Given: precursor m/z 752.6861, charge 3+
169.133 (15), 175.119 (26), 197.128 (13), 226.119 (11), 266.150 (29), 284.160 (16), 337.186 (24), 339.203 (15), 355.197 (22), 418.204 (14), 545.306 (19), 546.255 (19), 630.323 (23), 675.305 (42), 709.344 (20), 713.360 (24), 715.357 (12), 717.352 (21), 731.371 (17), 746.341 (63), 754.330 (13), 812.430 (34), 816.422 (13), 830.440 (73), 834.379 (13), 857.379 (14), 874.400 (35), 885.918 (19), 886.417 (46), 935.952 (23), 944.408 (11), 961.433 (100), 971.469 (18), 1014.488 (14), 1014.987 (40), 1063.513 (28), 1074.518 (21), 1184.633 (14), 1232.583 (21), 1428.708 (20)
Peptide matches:
  MPSAVGYQPTLGTDVGDLQER with a sodium ion in place of a proton (+21.982 Da); the site is not settled [40%]
  anything else [60%]
Neutral mass: 2255.036 Da
Fragment annotation: 175.119 y1; 545.306 y4; 717.352 y6; 816.422 y7; 834.379 b8; 885.918 y16^2; 1014.488 y19^2

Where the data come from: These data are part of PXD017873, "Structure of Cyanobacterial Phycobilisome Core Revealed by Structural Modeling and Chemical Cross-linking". The sample comes from Synechocystis sp. PCC 6803 substr. GT-S. Sample conditions: treatment: BS3 chemical cross-linking. Proteolytic enzyme: trypsin. Source instrument: Q Exactive HF.